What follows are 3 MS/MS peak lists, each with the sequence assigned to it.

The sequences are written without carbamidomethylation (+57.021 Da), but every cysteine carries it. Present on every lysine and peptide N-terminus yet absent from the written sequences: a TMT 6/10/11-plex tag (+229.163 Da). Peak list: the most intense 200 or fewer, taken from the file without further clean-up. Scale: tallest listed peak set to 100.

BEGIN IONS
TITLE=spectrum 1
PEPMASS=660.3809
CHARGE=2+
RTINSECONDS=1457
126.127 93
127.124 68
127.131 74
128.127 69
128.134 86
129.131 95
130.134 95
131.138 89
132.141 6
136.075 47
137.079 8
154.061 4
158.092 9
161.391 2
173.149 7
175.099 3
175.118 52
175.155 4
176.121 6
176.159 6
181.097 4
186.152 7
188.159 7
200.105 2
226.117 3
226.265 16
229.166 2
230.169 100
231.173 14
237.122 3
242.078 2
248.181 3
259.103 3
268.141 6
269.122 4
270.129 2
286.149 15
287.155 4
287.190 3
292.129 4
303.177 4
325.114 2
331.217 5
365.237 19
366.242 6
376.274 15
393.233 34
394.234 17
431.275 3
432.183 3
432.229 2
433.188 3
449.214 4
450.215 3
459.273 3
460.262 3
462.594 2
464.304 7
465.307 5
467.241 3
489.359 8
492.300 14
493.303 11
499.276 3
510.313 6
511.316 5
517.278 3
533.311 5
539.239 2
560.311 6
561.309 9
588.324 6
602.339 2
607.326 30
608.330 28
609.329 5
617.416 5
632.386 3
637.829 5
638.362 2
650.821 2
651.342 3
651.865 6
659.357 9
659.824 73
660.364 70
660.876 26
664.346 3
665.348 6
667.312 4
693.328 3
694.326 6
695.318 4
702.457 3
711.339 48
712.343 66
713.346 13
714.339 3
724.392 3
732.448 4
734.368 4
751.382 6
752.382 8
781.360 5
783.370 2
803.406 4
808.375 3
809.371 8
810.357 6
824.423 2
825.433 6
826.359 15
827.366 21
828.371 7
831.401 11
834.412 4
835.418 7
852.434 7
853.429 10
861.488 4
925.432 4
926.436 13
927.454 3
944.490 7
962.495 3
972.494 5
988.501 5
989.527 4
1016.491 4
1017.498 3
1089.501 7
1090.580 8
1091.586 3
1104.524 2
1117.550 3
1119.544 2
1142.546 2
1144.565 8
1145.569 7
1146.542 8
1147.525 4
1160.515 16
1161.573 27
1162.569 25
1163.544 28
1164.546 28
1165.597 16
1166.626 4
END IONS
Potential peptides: {"TQENELK": "90%"}
PTMs: only the fixed ones
Formula: C51[13C]8H100N12[15N]2O19
Calculated monoisotopic mass: 1318.7498 Da
Share of listed intensity explained: 42%
Marked peaks: reporter ion at 126.127, reporter ion at 127.124, reporter ion at 127.131, reporter ion at 128.127, reporter ion at 128.134, reporter ion at 129.131, reporter ion at 130.134, reporter ion at 131.138, reporter ion M+1 at 132.141, tag ion at 230.169, tag ion M+1 at 231.173, b1 at 331.217, y1 at 376.274, a2 at 431.275, b2 at 459.273, y2 at 489.359, b3 at 588.324, precursor-NH3 2+ at 651.865, y4 at 732.448, a5 at 803.406, b5 at 831.401, y5 at 861.488, b6-NH3 at 927.454, b6 at 944.490, y6 at 989.527

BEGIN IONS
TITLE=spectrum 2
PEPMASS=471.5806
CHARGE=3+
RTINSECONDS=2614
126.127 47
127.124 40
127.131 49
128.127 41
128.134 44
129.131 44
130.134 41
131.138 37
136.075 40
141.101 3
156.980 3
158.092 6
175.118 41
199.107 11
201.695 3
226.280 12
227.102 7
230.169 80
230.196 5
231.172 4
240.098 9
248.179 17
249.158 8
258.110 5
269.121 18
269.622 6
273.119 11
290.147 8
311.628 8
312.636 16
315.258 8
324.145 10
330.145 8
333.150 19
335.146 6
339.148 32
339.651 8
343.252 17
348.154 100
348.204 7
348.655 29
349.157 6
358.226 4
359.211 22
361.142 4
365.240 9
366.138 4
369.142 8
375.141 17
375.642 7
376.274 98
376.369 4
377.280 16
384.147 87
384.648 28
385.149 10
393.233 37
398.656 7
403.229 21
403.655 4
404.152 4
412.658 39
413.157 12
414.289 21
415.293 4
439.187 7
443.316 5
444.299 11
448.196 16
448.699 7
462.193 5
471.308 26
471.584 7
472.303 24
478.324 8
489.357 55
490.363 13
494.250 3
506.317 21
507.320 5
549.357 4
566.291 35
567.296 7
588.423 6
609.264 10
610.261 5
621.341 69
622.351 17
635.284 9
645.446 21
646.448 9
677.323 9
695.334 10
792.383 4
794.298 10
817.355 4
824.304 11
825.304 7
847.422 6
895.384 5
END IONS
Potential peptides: {"YLDPEYIDR": "99%"}
PTMs: only the fixed ones
Formula: C62[13C]4H98N13[15N]O20
Calculated monoisotopic mass: 1411.7186 Da
Share of listed intensity explained: 42%
Marked peaks: reporter ion at 126.127, reporter ion at 127.124, reporter ion at 127.131, reporter ion at 128.127, reporter ion at 128.134, reporter ion at 129.131, reporter ion at 130.134, reporter ion at 131.138, Imm-Y at 136.075, y1-NH3 at 158.092, y1 at 175.118, tag ion at 230.169, tag ion M+1 at 231.172, y2-NH3 at 273.119, y2 at 290.147, a1 at 365.240, b1 at 393.233, y3 at 403.229, a2 at 478.324, b2 at 506.317, b2 M+1 at 507.320, y4 at 566.291, y4 M+1 at 567.296, b3 at 621.341, b3 M+1 at 622.351, y5-H2O at 677.323, y5 at 695.334, y6 at 792.383

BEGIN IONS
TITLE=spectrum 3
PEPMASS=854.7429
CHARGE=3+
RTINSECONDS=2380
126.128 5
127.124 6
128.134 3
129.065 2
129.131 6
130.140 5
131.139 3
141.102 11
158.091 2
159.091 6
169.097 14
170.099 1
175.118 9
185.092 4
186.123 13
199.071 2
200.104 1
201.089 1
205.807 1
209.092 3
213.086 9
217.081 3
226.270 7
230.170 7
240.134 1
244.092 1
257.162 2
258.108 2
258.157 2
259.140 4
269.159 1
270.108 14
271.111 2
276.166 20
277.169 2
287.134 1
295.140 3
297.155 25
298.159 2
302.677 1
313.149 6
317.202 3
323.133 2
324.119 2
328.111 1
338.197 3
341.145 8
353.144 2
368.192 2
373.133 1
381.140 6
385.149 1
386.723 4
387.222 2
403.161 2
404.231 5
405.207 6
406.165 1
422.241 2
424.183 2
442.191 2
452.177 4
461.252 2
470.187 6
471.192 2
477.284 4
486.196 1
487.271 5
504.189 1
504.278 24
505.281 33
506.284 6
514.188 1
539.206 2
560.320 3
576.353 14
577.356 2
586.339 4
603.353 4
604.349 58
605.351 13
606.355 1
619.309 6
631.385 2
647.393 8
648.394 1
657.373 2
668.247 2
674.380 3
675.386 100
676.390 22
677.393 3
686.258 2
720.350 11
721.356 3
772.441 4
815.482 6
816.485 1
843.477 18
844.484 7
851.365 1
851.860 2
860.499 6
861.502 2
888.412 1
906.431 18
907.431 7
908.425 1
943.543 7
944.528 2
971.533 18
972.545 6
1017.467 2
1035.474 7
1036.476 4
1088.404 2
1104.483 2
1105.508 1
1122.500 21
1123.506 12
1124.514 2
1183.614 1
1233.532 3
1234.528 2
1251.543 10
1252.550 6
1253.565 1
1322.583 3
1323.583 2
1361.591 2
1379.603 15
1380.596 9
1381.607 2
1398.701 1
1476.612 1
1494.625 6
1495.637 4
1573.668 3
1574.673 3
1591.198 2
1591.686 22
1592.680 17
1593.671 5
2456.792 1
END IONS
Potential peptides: {"SSTVAPAQPDGAESEWTDVETR": "99%"}
PTMs: only the fixed ones
Formula: C105[13C]4H169N28[15N]O42
Calculated monoisotopic mass: 2561.2084 Da
Share of listed intensity explained: 87%
Marked peaks: reporter ion at 126.128, reporter ion at 127.124, reporter ion at 128.134, internal-GA at 129.065, reporter ion at 129.131, reporter ion at 130.140, reporter ion at 131.139, internal-AP-CO at 141.102, y1-NH3 at 158.091, Imm-W at 159.091, internal-AP at 169.097, internal-AP M+1 at 170.099, y1 at 175.118, internal-PD-CO at 185.092, internal-ES-H2O at 199.071, internal-AQ at 200.104, internal-PD at 213.086, internal-ES at 217.081, tag ion at 230.170, internal-APA at 240.134, internal-DGA at 244.092, internal-GAE at 258.108, y2-H2O at 258.157, y2-NH3 at 259.140, internal-PDG at 270.108, internal-PDG M+1 at 271.111, y2 at 276.166, y2 M+1 at 277.169, internal-PAQ at 297.155, internal-PAQ M+1 at 298.159, b1 at 317.202, internal-QPD at 341.145, internal-APAQ at 368.192, internal-DGAE at 373.133, internal-SEW-H2O at 385.149, internal-SEW at 403.161, b2 at 404.231, y3 at 405.207, internal-PDGAE at 470.187, internal-PDGAE M+1 at 471.192, a3 at 477.284, b3-H2O at 487.271, y4 at 504.278, b3 at 505.281, b3 M+1 at 506.284, a4 at 576.353, a4 M+1 at 577.356, b4-H2O at 586.339, b4 at 604.349, b4 M+1 at 605.351, b4 M+2 at 606.355, y5 at 619.309, a5 at 647.393, a5 M+1 at 648.394, b5-H2O at 657.373, b5 at 675.386, b5 M+1 at 676.390, b5 M+2 at 677.393, y6 at 720.350, y6 M+1 at 721.356, b6 at 772.441, a7 at 815.482, a7 M+1 at 816.485, b7 at 843.477, b7 M+1 at 844.484, y15-H2O 2+ at 851.365, y15-NH3 2+ at 851.860, y7-H2O at 888.412, y7 at 906.431, y7 M+1 at 907.431, a8 at 943.543, b8 at 971.533, b8 M+1 at 972.545, y8-H2O at 1017.467, y8 at 1035.474, y8 M+1 at 1036.476, y9-H2O at 1104.483, y9 at 1122.500, y9 M+1 at 1123.506, y9 M+2 at 1124.514, b10 at 1183.614, y10-H2O at 1233.532, y10-H2O M+1 at 1234.528, y10 at 1251.543, y10 M+1 at 1252.550, y11 at 1322.583, y11 M+1 at 1323.583, y12-H2O at 1361.591, y12 at 1379.603, y12 M+1 at 1380.596, y12 M+2 at 1381.607, y13-H2O at 1476.612, y13 at 1494.625, y13 M+1 at 1495.637, y14-H2O at 1573.668, y14-NH3 at 1574.673, y14 at 1591.686, y14 M+1 at 1592.680, y14 M+2 at 1593.671

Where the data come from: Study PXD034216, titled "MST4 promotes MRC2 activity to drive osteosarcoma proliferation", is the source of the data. The sample material stems from Homo sapiens. Recorded for this sample: strain: SaOS-2; material: osteosarcoma cells; tmt mix: MST4 overexpression and empty vector control, three replicates each. Cleavage enzyme: trypsin. Peptides were fragmented with HCD and the spectra were recorded on Orbitrap Fusion.